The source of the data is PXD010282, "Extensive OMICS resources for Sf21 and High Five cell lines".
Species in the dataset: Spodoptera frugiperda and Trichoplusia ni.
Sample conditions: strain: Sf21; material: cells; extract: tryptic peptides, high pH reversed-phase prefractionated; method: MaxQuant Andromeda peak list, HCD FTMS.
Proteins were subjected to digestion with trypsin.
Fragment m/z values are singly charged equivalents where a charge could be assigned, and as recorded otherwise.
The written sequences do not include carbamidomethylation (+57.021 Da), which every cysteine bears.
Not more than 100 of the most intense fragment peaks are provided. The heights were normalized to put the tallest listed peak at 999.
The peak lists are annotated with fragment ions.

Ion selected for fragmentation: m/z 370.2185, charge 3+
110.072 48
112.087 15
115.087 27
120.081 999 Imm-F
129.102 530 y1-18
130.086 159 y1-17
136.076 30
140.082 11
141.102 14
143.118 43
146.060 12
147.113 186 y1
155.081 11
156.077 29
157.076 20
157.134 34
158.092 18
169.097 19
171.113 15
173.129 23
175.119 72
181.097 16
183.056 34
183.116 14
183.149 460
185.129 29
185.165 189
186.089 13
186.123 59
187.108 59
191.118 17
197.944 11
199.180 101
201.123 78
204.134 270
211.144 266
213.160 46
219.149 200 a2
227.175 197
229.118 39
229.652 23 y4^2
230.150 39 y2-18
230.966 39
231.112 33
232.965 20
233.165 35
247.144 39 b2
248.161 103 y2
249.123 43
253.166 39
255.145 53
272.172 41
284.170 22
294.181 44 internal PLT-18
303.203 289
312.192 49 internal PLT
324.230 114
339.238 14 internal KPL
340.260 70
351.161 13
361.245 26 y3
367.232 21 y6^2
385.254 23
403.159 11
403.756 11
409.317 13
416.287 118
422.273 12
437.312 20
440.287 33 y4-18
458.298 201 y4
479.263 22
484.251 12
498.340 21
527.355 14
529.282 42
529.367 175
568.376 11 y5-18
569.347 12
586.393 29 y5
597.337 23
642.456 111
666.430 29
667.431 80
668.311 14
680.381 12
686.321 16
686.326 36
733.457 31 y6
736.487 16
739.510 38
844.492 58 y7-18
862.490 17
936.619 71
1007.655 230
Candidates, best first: {"FVEFKPLTK": "high"}
PTMs: none | Elemental formula: C55H85N11O13 | Error: +0.8 ppm | Bond coverage: 7 of 8 | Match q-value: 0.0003 | Precursor neutral mass: 1107.634 Da